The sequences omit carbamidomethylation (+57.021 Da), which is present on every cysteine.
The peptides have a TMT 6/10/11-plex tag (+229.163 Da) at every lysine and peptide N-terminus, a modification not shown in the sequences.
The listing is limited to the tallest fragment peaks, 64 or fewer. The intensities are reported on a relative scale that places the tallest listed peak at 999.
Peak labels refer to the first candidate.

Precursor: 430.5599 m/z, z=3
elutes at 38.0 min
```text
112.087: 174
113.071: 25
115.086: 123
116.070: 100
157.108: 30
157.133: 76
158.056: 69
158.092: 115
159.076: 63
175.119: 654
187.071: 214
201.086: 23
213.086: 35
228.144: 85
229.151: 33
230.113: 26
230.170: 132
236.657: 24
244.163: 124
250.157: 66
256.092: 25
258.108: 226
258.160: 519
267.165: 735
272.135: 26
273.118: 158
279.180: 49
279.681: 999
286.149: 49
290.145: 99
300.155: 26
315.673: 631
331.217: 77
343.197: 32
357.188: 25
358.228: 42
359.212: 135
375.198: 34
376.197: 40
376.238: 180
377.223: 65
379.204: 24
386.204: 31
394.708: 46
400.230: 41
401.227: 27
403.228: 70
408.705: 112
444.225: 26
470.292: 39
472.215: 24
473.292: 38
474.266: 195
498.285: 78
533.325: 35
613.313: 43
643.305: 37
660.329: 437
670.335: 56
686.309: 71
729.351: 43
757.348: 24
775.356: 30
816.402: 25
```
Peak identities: 175.119 [y1] | 315.673 [b3(2+)] | 258.160 [b2(2+)] | 660.329 [y6] | 258.108 [GEA internal] | 187.071 [GE internal] | 474.266 [y4] | 112.087 [R-NH3 immonium] | 273.118 [y2-NH3] | 359.212 [b1] | 230.170 [cleaved tag] | 158.092 [y1-NH3] | 408.705 [b5(2+)] | 290.145 [y2] | 498.285 [b2-NH3] | 331.217 [a1] | 403.228 [y3] | 159.076 [GE-CO internal] | 670.335 [b4-NH3] | 613.313 [b3-NH3] | 643.305 [y6-NH3] | 386.204 [y3-NH3] | 775.356 [y7] | 157.108 [y1-H2O] | 300.155 [AID internal] | 444.225 [b6(2+)] | 272.135 [y2-H2O] | 816.402 [b5] | 757.348 [y7-H2O] | 201.086 [EA internal]
Top hit: ERN[Deamidated]GEAIDR
Estimated probability: 99%
Mods: deamidation on N3 | Theoretical neutral mass: 1288.6574 Da | Precursor error: +0.3 ppm | Cleavages seen: 7 of 8 | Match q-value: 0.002 | From protein: Cullin-4B (CUL4B, Q13620) | Location: 357-365

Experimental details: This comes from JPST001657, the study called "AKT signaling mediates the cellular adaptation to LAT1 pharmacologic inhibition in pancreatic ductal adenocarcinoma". Species: Homo sapiens. Experimental condition: strain: MIA PaCa-2; material: cells. The peptides come from proteins digested with trypsin. The peptides were measured on Q Exactive.